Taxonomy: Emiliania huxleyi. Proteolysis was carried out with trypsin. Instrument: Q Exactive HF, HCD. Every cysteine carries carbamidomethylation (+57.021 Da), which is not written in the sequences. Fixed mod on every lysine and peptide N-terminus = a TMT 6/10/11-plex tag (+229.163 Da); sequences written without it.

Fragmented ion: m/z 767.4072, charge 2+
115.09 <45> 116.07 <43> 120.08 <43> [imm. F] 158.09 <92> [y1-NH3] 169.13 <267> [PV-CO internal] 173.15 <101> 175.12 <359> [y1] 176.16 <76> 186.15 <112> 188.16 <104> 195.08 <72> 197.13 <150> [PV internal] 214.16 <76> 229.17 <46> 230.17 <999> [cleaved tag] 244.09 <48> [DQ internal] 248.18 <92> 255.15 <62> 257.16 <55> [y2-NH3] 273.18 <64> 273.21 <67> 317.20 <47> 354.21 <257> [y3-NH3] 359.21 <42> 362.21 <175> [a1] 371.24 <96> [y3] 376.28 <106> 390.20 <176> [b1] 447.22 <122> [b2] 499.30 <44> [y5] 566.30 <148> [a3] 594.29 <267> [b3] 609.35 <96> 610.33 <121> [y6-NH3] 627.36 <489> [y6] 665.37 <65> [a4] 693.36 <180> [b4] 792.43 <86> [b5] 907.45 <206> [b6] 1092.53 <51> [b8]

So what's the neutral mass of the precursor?
In daltons, 1532.800, from (m/z − 1.00728) × 2.

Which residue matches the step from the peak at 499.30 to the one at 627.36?
With a residue mass of 128.06, glutamine (Q) matches the gap of 128.06.

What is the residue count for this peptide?
A total of 12 residues.

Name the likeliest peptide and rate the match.
* CGFVVDQGAPVR: 0.99

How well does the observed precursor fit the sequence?
The theoretical m/z is 767.4059, which gives an error of +1.7 ppm.

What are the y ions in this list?
y1, y3, y5 and y6.